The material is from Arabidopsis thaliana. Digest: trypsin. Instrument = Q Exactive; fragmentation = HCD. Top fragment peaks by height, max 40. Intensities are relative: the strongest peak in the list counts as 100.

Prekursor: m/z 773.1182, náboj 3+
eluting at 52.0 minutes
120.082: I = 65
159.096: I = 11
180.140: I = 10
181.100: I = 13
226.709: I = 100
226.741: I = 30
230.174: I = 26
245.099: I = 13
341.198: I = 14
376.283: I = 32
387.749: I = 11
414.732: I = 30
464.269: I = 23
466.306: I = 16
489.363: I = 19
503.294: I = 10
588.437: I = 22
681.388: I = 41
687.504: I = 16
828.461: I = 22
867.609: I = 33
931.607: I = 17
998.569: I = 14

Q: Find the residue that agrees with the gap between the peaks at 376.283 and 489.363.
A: A difference of 113.080 is observed; it matches leucine or isoleucine (L/I), residue mass 113.084.

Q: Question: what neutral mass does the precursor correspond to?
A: 2316.333 Da, where the mass equals 3 times (m/z − 1.00728).

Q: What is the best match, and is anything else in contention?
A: (tmt)-EPPQFVALFQPM(ox)VVLK(tmt), 0.90

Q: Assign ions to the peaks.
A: 120.082 F immonium, 230.174 whole tag, 245.099 internal PM(ox), 376.283 y1, 466.306 y6 2+, 489.363 y2, 588.437 y3, 681.388 b4, 687.504 y4, 828.461 b5, 867.609 y6-CH4SO, 931.607 y6, 998.569 b7

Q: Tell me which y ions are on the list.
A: y1, y2, y3, y4 and y6.

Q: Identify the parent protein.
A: Villin-2 (VLN2, O81644), residues 477 to 492 (not unique: other genes encoding it, 3).